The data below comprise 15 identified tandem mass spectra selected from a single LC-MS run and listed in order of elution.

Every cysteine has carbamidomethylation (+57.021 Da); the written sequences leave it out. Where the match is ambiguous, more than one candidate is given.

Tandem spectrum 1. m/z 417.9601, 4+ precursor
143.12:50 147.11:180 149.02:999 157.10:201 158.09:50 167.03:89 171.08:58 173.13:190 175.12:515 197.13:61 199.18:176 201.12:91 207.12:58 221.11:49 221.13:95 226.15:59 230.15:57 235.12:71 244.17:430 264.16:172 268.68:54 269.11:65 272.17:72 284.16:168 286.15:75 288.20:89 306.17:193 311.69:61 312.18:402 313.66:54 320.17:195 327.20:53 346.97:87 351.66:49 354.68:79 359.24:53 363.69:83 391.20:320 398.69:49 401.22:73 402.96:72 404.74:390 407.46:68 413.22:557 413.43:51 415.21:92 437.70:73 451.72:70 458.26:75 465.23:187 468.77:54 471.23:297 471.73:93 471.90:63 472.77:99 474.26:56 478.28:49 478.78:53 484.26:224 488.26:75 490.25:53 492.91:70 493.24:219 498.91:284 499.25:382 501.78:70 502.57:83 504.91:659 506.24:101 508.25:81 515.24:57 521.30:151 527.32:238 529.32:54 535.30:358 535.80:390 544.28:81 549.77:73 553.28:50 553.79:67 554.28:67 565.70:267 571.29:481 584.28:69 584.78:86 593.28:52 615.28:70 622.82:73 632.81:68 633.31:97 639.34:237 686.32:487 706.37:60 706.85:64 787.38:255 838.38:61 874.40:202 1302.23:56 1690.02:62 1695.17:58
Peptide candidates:
1) [Carbamyl]-LTFRPHSTDSATHR: secure
PTMs: carbamylation on the N-terminus; Formula: C70H109N25O23; Share of listed intensity explained: 40%
Assignments:
y13 3+ 504.91
y3 413.22
y1 175.12
y6 686.32
y5 571.29
y2 312.18
b13 3+ 13C 499.25
y12 3+ 471.23
b13 3+ 498.91
y7 787.38
y4 484.26
y8 874.40
b1 157.10
y9 2+ 506.24
y11 2+ 13C 633.31
b10-NH3 2+ 584.78
b4-NH3 544.28
y5 2+ 286.15
y8 2+ 437.70
b9 2+ 549.77
b10-H2O 2+ 584.28
y11 2+ 632.81
y3 2+ 207.12
a2 230.15
b10 2+ 593.28
y5-H2O 553.28
y1-NH3 158.09

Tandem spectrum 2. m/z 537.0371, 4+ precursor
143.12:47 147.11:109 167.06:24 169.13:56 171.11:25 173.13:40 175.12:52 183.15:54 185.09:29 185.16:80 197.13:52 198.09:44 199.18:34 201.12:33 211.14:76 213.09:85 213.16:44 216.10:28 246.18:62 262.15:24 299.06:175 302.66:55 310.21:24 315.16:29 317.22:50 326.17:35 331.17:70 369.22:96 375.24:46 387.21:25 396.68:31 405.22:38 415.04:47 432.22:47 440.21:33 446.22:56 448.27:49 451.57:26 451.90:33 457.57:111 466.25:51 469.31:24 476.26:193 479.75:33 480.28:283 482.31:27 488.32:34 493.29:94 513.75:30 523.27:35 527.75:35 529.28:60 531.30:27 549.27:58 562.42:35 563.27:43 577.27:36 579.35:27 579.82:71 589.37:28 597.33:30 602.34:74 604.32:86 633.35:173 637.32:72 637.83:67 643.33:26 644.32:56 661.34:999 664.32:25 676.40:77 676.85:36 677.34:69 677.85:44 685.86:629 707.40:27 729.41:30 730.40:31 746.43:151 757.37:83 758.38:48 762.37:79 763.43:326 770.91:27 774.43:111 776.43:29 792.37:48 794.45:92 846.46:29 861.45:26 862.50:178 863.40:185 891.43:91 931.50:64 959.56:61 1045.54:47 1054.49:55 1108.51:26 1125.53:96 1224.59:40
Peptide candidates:
1) RFTAQGLPDLNHSQVYAVK isolated at M+1: probable
PTMs: none; Formula: C96H150N28O28; Share of listed intensity explained: 57%
Assignments:
b6 661.34
y12 2+ 685.86
y4 480.28
b4 476.26
a6 633.35
a7 746.43
b7 774.43
y12 3+ 457.57
y1 147.11
y7 794.45
b5 604.32
internal PD 213.09
internal LP 211.14
y10 2+ 579.82
b6 2+ 331.17
y12-NH3 2+ 677.34
y8 931.50
y2 246.18
b6-NH3 644.32
b5 2+ 302.66
internal LP-CO 183.15
y8 2+ 466.25
y3 317.22
a4 448.27
internal GL-CO 143.12
y9 1045.54
internal SQ-H2O 198.09
b3 405.22
y12-H2O 2+ 676.85
internal PDLNH 577.27
internal LPD 326.17
y9 2+ 523.27
internal PDLN 440.21
y7-H2O 776.43
internal SQV 315.16
internal PD-CO 185.09
internal SQ 216.10
y5 579.35
y6 707.40
y14 2+ 770.91
b6-H2O 643.33
y16-H2O 2+ 861.45
b3-H2O 387.21
internal GL 171.11

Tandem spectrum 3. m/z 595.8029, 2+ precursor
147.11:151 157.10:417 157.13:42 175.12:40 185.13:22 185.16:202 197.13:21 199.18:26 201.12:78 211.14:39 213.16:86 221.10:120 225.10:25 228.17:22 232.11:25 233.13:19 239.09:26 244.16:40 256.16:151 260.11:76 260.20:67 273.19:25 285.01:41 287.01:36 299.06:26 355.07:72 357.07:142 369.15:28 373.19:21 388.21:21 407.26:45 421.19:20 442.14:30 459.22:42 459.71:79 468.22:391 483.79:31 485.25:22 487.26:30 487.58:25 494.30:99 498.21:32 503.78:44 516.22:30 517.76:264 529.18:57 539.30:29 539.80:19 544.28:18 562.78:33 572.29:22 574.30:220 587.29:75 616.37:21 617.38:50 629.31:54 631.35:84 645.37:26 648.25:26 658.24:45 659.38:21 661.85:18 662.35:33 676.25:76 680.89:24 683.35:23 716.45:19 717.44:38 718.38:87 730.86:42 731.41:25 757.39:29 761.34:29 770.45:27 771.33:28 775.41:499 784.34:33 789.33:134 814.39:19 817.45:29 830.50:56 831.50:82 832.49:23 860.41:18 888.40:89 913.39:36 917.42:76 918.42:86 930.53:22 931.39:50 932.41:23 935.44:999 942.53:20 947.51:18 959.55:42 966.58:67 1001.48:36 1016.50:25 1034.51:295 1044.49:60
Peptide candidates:
1) [Carbamyl]-LVCGSHSFIK: secure
PTMs: carbamylation on the N-terminus; Formula: C52H83N15O15S; Share of listed intensity explained: 58%
Assignments:
y8 935.44
y7 775.41
b1 157.10
y8 2+ 468.22
y9 1034.51
y9 2+ 517.76
b2 256.16
y1 147.11
y4 494.30
y6 718.38
y8-NH3 918.42
y5 631.35
y8-NH3 2+ 459.71
y8-H2O 917.42
internal VC 260.11
prec-NH3 2+ 587.29
y2 260.20
b9 1044.49
y3 407.26
y8-H2O 2+ 459.22
b8-H2O 913.39
b7 784.34
y7-H2O 757.39
y9-H2O 1016.50
internal SH 225.10
internal VC-CO 232.11
internal HSFI 485.25
a2 228.17
y7 2+ 388.21

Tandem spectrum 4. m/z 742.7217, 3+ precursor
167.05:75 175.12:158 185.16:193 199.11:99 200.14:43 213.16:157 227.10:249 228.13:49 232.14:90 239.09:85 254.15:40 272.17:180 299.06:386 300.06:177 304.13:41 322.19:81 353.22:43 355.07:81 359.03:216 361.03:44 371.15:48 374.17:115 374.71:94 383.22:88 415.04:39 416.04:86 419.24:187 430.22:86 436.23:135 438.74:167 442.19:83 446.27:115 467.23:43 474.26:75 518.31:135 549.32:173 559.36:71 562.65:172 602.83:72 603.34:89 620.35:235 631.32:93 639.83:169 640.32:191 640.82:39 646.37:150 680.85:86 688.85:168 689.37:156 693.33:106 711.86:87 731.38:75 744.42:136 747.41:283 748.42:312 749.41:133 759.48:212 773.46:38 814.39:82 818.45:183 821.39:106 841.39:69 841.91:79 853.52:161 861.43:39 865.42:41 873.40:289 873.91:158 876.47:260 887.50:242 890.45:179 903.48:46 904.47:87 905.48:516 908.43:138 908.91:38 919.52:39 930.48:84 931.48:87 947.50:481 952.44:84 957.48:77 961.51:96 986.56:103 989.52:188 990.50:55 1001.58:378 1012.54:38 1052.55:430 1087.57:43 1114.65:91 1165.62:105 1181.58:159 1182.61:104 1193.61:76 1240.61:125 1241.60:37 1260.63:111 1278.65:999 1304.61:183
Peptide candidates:
1) ALHNLAQQAPEFSATQVFPR isolated at M+1: probable
PTMs: none; Formula: C100H153N29O29; Share of listed intensity explained: 47%
Assignments:
y11 1278.65
y8 905.48
b9 947.50
y9 1052.55
b7 748.42
y6 747.41
b8 876.47
internal PE 227.10
b6 620.35
y3 419.24
y7 818.45
y2 272.17
b5 549.32
y11 2+ 639.83
b8 2+ 438.74
y10 1181.58
y1 175.12
y5 646.37
y4 518.31
b4 436.23
internal PEF 374.17
y11-H2O 1260.63
internal PE-CO 199.11
b7 2+ 374.71
y11-NH3 2+ 631.32
b9-NH3 13C 931.48
b8-NH3 2+ 430.22
b9-NH3 930.48
b3 322.19
b9 2+ 474.26
b7-NH3 731.38
internal NL 228.13
internal NL-CO 200.14

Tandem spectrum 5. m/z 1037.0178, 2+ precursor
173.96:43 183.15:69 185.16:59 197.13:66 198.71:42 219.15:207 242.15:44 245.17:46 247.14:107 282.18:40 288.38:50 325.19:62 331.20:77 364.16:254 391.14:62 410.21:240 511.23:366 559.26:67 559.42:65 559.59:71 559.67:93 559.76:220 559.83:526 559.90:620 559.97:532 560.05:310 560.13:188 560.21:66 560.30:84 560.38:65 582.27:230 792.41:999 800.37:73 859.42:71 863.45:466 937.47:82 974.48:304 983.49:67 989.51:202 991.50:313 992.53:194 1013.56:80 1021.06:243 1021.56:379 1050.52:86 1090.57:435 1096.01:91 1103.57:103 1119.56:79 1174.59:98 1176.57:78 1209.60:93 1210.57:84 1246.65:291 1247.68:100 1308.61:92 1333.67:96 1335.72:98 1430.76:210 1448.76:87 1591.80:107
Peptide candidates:
1) FVYAGSNSGVVQAPLAFCGK isolated at M+1: probable
PTMs: only the fixed ones; Formula: C94H142N24O27S; Share of listed intensity explained: 42%
Assignments:
y7 792.41
y8 863.45
y10 1090.57
y4 511.23
y9 991.50
y9-NH3 974.48
y12 1246.65
y3 364.16
b3 410.21
y5 582.27
a2 219.15
b2 247.14
y16 1591.80
y13 1333.67
b12 1209.60

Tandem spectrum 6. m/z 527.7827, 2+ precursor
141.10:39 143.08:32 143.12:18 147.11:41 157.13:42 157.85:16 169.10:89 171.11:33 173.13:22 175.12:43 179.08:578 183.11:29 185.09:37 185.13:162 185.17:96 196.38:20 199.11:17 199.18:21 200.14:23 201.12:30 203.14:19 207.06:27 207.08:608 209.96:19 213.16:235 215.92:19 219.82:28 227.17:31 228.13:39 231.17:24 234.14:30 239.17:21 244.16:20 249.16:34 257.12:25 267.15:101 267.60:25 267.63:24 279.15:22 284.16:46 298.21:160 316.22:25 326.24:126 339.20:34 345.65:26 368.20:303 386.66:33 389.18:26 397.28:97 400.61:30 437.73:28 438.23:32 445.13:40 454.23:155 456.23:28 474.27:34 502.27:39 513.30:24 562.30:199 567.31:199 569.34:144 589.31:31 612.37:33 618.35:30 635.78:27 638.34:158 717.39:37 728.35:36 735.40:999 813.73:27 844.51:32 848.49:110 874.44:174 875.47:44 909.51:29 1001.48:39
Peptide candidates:
1) [Carbamyl]-YLPALGYSK: secure
PTMs: carbamylation on the N-terminus; Formula: C50H75N11O14; Share of listed intensity explained: 56%
Assignments:
y7 735.40
b1 207.08
a1 179.08
y7 2+ 368.20
y5 567.31
internal AL 185.13
y4 454.23
y8 848.49
internal PA 169.10
y5 2+ 284.16
internal AL-CO 157.13
y1 147.11
internal PA-CO 141.10
internal PALGY 502.27
y7-H2O 717.39
internal PALG 339.20
internal LG 171.11
y2 234.14
internal LG-CO 143.12

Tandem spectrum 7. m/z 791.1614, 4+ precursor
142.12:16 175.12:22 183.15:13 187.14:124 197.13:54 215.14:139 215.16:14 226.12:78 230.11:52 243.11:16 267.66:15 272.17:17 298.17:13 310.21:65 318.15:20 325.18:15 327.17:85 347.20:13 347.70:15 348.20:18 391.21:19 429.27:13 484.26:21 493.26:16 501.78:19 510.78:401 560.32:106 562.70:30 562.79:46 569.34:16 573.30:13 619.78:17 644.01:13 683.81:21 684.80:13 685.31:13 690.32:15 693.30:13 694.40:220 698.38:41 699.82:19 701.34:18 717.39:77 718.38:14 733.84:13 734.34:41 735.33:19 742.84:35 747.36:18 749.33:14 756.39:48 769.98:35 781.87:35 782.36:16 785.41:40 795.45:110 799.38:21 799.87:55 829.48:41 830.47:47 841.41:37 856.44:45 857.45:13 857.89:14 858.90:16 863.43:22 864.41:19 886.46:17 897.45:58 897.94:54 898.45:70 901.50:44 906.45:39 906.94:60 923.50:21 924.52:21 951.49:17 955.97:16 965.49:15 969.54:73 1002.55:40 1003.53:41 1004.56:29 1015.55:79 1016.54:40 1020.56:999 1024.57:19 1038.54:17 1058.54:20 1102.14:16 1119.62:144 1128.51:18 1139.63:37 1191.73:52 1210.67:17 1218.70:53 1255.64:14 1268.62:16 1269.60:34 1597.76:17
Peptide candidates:
1) LTITQFMNHPWINQSMVVPQTPLHTAR isolated at M+1: probable
PTMs: none; Formula: C142H222N40O38S2; Share of listed intensity explained: 62%
Assignments:
y9 1020.56
y9 2+ 510.78
y6 694.40
y10 1119.62
b2 215.14
a2 187.14
y7 795.45
y10 2+ 560.32
internal PQT 327.17
internal PQ 226.12
b15-NH3 2+ 13C 898.45
b3-H2O 310.21
b2-H2O 197.13
b15-NH3 2+ 897.94
y11 1218.70
internal TQ 230.11
y9-NH3 1003.53
y9-H2O 1002.55
b15 2+ 906.45
y1 175.12
y4 484.26
y8 923.50
internal SMV 318.15
y9-H2O 2+ 501.78
internal PLH 348.20
internal NQ 243.11
y6 2+ 347.70
internal VPQ 325.18
y3 347.20
b4 429.27

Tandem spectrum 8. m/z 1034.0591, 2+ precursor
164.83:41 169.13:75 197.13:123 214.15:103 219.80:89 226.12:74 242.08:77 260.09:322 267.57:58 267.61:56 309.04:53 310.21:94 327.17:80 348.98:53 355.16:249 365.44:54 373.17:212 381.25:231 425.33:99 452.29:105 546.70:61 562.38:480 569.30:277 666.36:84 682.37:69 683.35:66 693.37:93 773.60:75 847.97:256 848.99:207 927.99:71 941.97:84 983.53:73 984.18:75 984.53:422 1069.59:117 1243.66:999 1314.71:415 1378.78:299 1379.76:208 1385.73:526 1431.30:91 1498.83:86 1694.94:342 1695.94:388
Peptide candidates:
1) [Carbamyl]-ESLPVIAAPSMWTRPQIK: probable
PTMs: carbamylation on the N-terminus; Formula: C93H151N25O26S; Share of listed intensity explained: 58%
Assignments:
y10 1243.66
y12 1385.73
y15 13C 1695.94
y15 1694.94
b2 260.09
b5 569.30
y15 2+ 847.97
b3-H2O 355.16
internal PVIA 381.25
b3 373.17
internal PV 197.13
internal PVIAA 452.29
internal LPV 310.21
y12 2+ 693.37
y13 1498.83
internal AAPS 327.17
b2-H2O 242.08
internal PV-CO 169.13
internal PQ 226.12
b6 682.37

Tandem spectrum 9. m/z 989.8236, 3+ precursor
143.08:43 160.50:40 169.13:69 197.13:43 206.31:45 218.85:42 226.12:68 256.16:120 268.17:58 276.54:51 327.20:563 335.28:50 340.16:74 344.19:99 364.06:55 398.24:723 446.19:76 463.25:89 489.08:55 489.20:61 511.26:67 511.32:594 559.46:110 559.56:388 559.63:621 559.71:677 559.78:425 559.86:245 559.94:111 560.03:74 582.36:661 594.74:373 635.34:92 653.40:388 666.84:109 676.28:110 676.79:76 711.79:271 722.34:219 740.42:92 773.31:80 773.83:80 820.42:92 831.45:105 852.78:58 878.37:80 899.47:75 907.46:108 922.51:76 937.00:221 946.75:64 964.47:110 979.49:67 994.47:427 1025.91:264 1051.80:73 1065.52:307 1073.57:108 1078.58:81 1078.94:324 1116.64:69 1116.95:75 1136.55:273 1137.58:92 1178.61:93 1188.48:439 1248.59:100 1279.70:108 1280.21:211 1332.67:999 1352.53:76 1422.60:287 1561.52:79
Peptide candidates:
1) [Carbamyl]-VLAALAASSGSSSASSSSAPVAASSGQATTQSK: secure
PTMs: carbamylation on the N-terminus; Formula: C119H203N37O51; Share of listed intensity explained: 46%
Assignments:
y14 1332.67
b4 398.24
b6 582.36
b5 511.32
b3 327.20
y10 994.47
y12-H2O 2+ 559.78
b7 653.40
y11 1065.52
y12 1136.55
b2 256.16
y14 2+ 666.84
y9 907.46
y3-H2O 344.19
b8 740.42
y6 635.34
y8 820.42
y4 463.25
internal PV-CO 169.13
internal APV 268.17
b1 143.08
internal PV 197.13

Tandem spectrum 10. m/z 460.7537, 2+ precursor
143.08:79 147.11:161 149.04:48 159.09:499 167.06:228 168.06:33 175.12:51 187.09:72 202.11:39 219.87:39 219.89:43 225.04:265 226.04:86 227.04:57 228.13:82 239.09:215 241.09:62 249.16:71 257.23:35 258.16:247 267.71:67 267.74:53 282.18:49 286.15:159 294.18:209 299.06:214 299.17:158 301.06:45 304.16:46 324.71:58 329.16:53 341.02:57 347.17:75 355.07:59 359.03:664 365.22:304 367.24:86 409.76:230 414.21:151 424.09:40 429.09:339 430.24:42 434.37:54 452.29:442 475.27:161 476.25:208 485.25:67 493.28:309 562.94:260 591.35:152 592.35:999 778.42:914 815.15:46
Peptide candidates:
1) [Carbamyl]-VWVQAFK: secure
PTMs: carbamylation on the N-terminus; Formula: C45H65N11O10; Share of listed intensity explained: 53%
Assignments:
y5 592.35
y6 778.42
immonium W 159.09
y4 493.28
y3 365.22
internal WV-CO 258.16
y2 294.18
y4-NH3 476.25
y4-H2O 475.27
y1 147.11
internal WV 286.15
internal VQA 299.17
internal WVQ 414.21
internal VQ 228.13
b1 143.08
internal QAF 347.17
internal WVQA 485.25
b2 329.16

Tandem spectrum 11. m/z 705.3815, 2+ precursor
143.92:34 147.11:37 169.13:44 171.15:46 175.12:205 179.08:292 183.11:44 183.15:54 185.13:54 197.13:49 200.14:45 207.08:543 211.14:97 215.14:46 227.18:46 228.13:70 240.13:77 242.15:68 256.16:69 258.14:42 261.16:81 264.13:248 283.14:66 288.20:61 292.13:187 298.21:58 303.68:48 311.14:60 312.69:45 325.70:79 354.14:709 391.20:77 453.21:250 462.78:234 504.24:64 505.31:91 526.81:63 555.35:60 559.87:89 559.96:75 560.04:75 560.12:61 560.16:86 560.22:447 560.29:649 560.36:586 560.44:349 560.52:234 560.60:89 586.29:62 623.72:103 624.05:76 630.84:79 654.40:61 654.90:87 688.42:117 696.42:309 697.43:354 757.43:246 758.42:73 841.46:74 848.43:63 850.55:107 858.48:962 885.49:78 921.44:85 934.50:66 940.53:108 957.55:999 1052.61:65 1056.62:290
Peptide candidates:
1) [Carbamyl]-YFVVTNNQLLR: secure
PTMs: carbamylation on the N-terminus; Formula: C64H100N18O18; Share of listed intensity explained: 42%
Assignments:
y8 957.55
y7 858.48
b2 354.14
b1 207.08
a1 179.08
y9 1056.62
b3 453.21
y6 757.43
y1 175.12
y8-NH3 940.53
y7-NH3 841.46
internal QL 242.15
y2 288.20
internal LL 227.18

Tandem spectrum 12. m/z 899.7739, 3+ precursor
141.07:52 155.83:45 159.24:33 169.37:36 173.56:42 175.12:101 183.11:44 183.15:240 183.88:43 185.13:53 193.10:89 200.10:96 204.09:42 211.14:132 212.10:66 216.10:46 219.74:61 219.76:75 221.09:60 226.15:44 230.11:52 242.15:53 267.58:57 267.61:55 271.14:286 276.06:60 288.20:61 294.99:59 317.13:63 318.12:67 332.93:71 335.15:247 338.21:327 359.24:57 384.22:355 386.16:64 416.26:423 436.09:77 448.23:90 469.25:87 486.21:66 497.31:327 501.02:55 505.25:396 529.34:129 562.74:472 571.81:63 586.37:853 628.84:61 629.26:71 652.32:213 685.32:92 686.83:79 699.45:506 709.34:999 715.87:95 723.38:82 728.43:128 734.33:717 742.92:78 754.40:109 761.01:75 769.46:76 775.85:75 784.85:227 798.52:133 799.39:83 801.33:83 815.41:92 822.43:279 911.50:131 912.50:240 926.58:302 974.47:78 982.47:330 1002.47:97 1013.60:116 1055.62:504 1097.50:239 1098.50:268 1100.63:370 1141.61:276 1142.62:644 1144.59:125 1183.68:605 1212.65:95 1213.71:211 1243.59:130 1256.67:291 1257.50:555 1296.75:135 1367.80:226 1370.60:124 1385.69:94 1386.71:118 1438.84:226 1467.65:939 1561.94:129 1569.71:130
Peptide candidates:
1) GYTNGPILLAQTPICDCLGFGICR isolated at M+1: probable
PTMs: only the fixed ones; Formula: C117H186N32O35S3; Share of listed intensity explained: 36%
Assignments:
y6 709.34
y12 1467.65
y12 2+ 734.33
y10 1257.50
y4 505.25
y8 982.47
y7 822.43
y9 13C 1098.50
y2 335.15
b9-H2O 13C 912.50
y9 1097.50
y13 2+ 784.85
y5 652.32
b9-H2O 911.50
y11 1370.60
y1 175.12
b7-H2O 685.32
y3 448.23
a2 193.10
b8-NH3 799.39
internal CDC 436.09
y13-H2O 2+ 775.85
y10 2+ 629.26
y2-NH3 318.12
b2 221.09

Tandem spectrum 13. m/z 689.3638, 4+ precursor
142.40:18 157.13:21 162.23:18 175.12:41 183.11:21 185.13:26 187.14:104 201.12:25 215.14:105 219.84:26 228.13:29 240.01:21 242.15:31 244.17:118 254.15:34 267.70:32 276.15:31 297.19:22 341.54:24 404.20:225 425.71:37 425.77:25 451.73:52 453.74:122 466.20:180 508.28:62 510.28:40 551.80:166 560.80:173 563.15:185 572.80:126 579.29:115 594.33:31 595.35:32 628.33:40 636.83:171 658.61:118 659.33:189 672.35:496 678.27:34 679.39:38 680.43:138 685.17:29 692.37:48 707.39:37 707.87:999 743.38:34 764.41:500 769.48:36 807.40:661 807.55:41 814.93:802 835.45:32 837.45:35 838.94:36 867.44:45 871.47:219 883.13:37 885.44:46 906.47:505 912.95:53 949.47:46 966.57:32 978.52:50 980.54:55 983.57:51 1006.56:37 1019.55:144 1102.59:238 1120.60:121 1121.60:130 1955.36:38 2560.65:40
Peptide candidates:
1) [Acetyl]-QRMDILDVLTLAAQELSRPGCLGR: secure
PTMs: acetylation on the N-terminus; Formula: C116H200N36O37S2; Share of listed intensity explained: 47%
Assignments:
y13 2+ 707.87
y15 2+ 814.93
y14 2+ 764.41
y12 2+ 672.35
y16 2+ 871.47
y6 659.33
y11 2+ 636.83
y10 2+ 572.80
internal LT 215.14
internal LT-CO 187.14
y9 2+ 508.28
y8 2+ 451.73
y18 2+ 978.52
y8-NH3 885.44
y1 175.12
internal LA 185.13
internal LS 201.12
internal LS-H2O 183.11
internal LA-CO 157.13

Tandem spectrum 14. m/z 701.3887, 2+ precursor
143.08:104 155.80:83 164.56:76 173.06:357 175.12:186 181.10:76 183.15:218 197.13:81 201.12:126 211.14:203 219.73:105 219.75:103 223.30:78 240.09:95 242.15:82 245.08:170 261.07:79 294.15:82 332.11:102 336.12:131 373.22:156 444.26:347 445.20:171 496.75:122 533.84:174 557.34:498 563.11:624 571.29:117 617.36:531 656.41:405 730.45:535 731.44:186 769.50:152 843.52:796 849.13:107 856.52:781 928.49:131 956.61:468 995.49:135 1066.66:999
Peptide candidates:
1) [Carbamyl]-Q[Deamidated]YPISLVLAPTR: secure
PTMs: carbamylation on the N-terminus and deamidation on Q1; Formula: C64H104N16O19; Share of listed intensity explained: 47%
Assignments:
y10 1066.66
y8 856.52
y5 557.34
y6 656.41
b1 173.06
y4 444.26
internal PI-CO 183.15
internal PI 211.14
y1 175.12
y10 2+ 533.84
y3 373.22
y7 769.50
b2 336.12
internal IS 201.12

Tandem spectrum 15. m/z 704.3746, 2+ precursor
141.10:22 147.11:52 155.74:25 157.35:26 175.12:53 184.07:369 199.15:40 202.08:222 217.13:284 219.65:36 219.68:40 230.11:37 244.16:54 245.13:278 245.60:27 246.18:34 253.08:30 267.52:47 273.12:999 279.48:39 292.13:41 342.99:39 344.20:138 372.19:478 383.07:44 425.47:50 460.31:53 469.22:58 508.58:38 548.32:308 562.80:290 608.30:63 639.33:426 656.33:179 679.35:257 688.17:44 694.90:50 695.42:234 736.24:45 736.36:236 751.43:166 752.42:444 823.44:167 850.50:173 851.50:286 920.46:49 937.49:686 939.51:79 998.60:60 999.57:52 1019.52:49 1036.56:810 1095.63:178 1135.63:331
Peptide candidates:
1) [Carbamyl]-SAAVVNAIGLYMR: secure
PTMs: carbamylation on the N-terminus; Formula: C61H102N18O18S; Share of listed intensity explained: 61%
Assignments:
b3 273.12
y9 1036.56
y8 937.49
b4 372.19
y6 752.42
y5 639.33
b2-H2O 184.07
y10 1135.63
a3 245.13
b2 202.08
b7 656.33
y7 823.44
y3 469.22
y1 175.12
y8-NH3 920.46
y9-NH3 1019.52
internal VV 199.15

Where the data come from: Sample: Homo sapiens. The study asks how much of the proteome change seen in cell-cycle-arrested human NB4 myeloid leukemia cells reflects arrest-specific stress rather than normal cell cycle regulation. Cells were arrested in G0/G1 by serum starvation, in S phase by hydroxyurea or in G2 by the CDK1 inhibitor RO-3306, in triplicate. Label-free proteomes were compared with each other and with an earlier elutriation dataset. Protein cleavage by trypsin. Note that fragmentation was by HCD.